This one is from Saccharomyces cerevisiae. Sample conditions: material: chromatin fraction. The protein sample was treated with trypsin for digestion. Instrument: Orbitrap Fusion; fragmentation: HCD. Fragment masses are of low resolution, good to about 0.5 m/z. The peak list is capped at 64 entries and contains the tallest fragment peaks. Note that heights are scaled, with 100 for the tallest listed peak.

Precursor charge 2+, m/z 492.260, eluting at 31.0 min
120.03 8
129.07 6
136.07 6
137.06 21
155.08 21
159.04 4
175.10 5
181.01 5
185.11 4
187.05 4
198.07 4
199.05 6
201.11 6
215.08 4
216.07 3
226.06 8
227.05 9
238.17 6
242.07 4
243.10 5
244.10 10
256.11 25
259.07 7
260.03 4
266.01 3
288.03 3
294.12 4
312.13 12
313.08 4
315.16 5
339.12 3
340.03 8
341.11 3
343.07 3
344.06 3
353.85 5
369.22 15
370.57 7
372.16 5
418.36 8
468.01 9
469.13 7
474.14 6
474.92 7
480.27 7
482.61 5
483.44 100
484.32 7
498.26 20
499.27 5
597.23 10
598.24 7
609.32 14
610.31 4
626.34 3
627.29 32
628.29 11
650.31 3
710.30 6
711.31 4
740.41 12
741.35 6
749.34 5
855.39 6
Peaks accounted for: y1-H2O = 137.06, y1 = 155.08, b2-H2O = 226.06, b2-NH3 = 227.05, y2-H2O = 238.17, b2 = 244.10, y2 = 256.11, b3-H2O = 339.12, b3-NH3 = 340.03, y3 = 369.22, y4-H2O = 480.27, precursor-H2O++ = 483.44, y4 = 498.26, y4 iso1 = 499.27, b5-H2O = 597.23, y5-H2O = 609.32, y5 = 627.29, y5 iso1 = 628.29, b6-H2O = 710.30, y6 = 740.41, y6 iso1 = 741.35, y7 = 855.39
Best match: QDIEELTK(+8)
Conf.: 0.99
Could also be: -
Elemental formula: C35[13C]6H70N8[15N]2O17
Calculated monoisotopic mass: 982.5062 Da
Matched intensity: 62%
Bonds covered: 7 of 7
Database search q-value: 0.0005
Taxon: Saccharomyces cerevisiae
Neutral mass: 982.505 Da
Residues whose order the peaks leave open: none